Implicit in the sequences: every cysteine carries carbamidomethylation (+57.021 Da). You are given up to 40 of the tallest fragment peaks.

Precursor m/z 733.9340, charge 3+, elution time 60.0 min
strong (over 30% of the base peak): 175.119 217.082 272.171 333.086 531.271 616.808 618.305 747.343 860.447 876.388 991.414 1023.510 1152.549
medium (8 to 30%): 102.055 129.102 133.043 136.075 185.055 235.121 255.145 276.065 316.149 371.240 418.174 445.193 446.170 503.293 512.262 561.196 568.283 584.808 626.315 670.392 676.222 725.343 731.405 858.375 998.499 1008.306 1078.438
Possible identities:
1. CDGIDDCGDNSDEESCVPR	0.99
Calculated mass: 2198.7787 Da | Error: +0.7 ppm | Explained intensity: 61% | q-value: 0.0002 | Residues the ladder does not order: C1-D2, C7-D9
Annotated peaks: y2 = 272.171, y5 = 618.305, y6 = 747.343, b3 = 333.086, y1 = 175.119, y7 = 876.388, y8 = 991.414, y4 = 531.271, b2 = 276.065, a4 = 418.174, b4 = 446.170, y9 = 1078.438, y3 = 371.240, a1 = 133.043, imm E = 102.055, b5 = 561.196, y7-H2O = 858.375, b6 = 676.222, y2-NH3 = 255.145, b9 = 1008.306
Probably co-isolated: TDVEYELDEKAR (2+), giving b2 = 217.082, b3 = 316.149, b4 = 445.193, y4 = 503.293, y6 = 731.405, y7 = 860.447, y8 = 1023.510, y9 = 1152.549

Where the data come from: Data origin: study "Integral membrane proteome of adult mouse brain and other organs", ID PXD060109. Species sampled: Mus musculus. Sample conditions: genotype: wild type; material: kidney; extract: integral membrane fraction (carbonate-extracted); time: adult. Proteolysis was carried out with trypsin.